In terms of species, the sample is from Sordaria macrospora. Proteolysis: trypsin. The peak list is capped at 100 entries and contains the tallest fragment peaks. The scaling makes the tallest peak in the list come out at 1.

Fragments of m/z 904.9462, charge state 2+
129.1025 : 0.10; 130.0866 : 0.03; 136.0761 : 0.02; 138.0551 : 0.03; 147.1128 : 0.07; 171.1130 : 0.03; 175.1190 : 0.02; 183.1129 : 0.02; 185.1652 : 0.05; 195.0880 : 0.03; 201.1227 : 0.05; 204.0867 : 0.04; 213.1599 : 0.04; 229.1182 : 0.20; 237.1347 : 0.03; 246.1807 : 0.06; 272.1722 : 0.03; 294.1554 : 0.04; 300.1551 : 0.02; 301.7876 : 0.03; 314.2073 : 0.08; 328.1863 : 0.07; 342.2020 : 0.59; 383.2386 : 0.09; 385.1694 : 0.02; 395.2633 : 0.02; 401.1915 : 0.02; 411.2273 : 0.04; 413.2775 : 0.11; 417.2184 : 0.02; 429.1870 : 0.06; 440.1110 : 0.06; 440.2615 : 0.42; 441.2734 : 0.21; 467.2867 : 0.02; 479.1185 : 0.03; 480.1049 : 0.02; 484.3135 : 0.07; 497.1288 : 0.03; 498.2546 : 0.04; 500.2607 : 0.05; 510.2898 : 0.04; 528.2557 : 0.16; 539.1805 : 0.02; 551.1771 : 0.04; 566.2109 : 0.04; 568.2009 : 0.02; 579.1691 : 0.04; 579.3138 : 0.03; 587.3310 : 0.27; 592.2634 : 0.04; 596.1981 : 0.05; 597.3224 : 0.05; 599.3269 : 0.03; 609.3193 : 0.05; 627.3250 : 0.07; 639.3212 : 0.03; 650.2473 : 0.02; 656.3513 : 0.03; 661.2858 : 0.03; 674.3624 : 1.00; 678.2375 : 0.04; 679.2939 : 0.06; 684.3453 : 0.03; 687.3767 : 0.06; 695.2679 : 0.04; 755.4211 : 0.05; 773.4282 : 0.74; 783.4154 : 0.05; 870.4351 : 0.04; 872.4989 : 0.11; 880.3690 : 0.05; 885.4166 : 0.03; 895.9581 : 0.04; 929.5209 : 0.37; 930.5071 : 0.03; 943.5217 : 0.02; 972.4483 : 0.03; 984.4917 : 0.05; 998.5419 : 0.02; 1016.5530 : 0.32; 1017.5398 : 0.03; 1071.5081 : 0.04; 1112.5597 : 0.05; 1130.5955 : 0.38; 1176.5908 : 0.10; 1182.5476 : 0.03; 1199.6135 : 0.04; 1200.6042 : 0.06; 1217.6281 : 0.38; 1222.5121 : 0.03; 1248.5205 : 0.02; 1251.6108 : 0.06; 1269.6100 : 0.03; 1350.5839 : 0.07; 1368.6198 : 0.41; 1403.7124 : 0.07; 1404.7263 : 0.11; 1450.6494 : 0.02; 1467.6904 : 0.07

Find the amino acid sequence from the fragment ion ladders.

Neutral precursor mass: 1807.878 Da, from m/z 904.9462 at charge 2+.

Beginning at water plus a proton (19.018), read the y ions from the C-terminus:
y1 147.1128: +128.0950 = K
y2 246.1807: +99.0679 = V
y3 383.2386: +137.0579 = H
y4 440.2615: +57.0229 = G
y5 587.3310: +147.0695 = F
y6 674.3624: +87.0314 = S
y7 773.4282: +99.0658 = V
y8 872.4989: +99.0707 = V
y9 929.5209: +57.0220 = G
y10 1016.5530: +87.0321 = S
y11 1130.5955: +114.0425 = N
y12 1217.6281: +87.0326 = S
y13 1368.6198: +150.9917 = C(+47.98)
y14 1467.6904: +99.0706 = V
Last y ion to MH+: 341.19 = unidentified residues

b ions read from the N-terminal end; the starting point is a proton (1.007):
b2 229.1182: +228.1109 = a gap consistent with D + L/I, or E + V, or M + P
b3 342.2020: +113.0838 = L/I
b4 441.2734: +99.0714 = V
b5 592.2634: +150.9900 = C(+47.98)
b6 679.2939: +87.0305 = S
b8 880.3690: +201.0751 = a gap consistent with N + S

Reading, N- to C-terminus: (228.1109 Da)LVC[Trioxidation]SNSGVVSFGHVK (unresolved stretches are given as masses). L stands for leucine or isoleucine, which have the same mass.

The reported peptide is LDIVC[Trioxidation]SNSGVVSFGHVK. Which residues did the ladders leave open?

Gap 228.1109 -> LD (228.111)
The peptide's calculated mass is 1807.877 Da.

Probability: 0.90
Ion assignments: {"674.3624": "y6", "773.4282": "y7", "342.2020": "b3", "440.2615": "y4", "1368.6198": "y13", "1217.6281": "y12", "1130.5955": "y11", "929.5209": "y9", "1016.5530": "y10", "587.3310": "y5", "441.2734": "b4", "229.1182": "b2", "413.2775": "a4", "872.4989": "y8", "129.1025": "y1-18", "383.2386": "y3", "314.2073": "a3", "147.1128": "y1", "328.1863": "DIV internal", "1467.6904": "y14", "1200.6042": "y12-17", "429.1870": "SFGH internal", "246.1807": "y2", "440.1110": "C[Trioxidation]SNS internal", "679.2939": "b6", "201.1227": "a2", "755.4211": "y7-18", "609.3193": "y12^2", "185.1652": "IV-28 internal", "880.3690": "b8", "213.1599": "IV internal", "1199.6135": "y12-18", "592.2634": "b5", "294.1554": "GHV internal", "130.0866": "y1-17", "656.3513": "y6-18", "195.0880": "GH internal", "237.1347": "HV internal", "661.2858": "b6-18", "998.5419": "y10-18"}